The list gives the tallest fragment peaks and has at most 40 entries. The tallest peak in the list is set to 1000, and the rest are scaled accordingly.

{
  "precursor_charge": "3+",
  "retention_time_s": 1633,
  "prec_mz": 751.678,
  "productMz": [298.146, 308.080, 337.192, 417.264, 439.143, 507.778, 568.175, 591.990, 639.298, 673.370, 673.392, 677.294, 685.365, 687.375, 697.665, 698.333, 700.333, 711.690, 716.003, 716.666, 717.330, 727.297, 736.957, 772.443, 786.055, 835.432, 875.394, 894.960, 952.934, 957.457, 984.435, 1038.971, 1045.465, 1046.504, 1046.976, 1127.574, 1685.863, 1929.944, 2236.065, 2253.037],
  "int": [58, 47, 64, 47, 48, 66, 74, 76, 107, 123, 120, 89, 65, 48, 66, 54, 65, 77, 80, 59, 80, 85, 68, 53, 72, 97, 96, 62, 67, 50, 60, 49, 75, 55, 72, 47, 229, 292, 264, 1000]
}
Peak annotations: 673.370 (y5) | 337.192 (y5^2) | 772.443 (y6) | 507.778 (y8^2) | 1685.863 (y14) | 1929.944 (y16) | 1045.465 (y17^2) | 568.175 (b4) | 2253.037 (precursor)
Match: YC[Carbamidomethyl]DEPSEKTENQVQQELR
Probability correct: 0.90
Intensity explained: 46%
Cleavages seen: 6 of 17
From protein: Serine/threonine-protein kinase WNK1 (WNK1, Q9CAV6)
Position in protein: 606-623
Observed mass: 2252.012 Da
Order not fixed by the main ion series: D3-E4, P5-E10, N11-Q12, Q14-R18

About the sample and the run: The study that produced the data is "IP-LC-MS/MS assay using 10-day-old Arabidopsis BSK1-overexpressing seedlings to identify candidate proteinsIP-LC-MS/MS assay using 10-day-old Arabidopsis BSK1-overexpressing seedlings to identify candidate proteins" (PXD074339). The biological material was derived from Arabidopsis thaliana. Recorded for this sample: material: seedlings; time: 10 days; extract: anti-GFP immunoprecipitation. Proteolytic enzyme: trypsin. Data were collected with CID fragmentation on timsTOF Pro.